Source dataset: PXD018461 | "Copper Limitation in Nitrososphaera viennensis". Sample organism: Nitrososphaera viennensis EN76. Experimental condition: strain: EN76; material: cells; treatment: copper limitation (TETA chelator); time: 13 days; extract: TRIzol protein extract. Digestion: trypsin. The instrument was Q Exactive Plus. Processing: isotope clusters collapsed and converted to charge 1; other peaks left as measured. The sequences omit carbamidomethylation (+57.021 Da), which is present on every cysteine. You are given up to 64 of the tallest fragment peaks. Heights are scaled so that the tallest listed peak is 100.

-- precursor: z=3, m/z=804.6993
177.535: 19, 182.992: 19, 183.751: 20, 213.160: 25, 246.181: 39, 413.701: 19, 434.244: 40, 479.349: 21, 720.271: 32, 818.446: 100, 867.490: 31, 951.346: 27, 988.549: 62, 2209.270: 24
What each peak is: 246.181 y2 | 434.244 y4 | 720.271 b6 | 818.446 y8 | 951.346 b8 | 988.549 y10
Peptide matches: {"CTGCQLCAIACEGIAEAIGMVK": "90%"}
Modifications: only the fixed ones | Monoisotopic mass: 2411.0776 Da | Precursor mass error: -0.6 ppm | Intensity explained: 63% | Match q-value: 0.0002 | Protein: NADH-quinone oxidoreductase subunit I (nuoI, A0A060HFL4) | Residues: 64-85 | Measured neutral mass: 2411.076 Da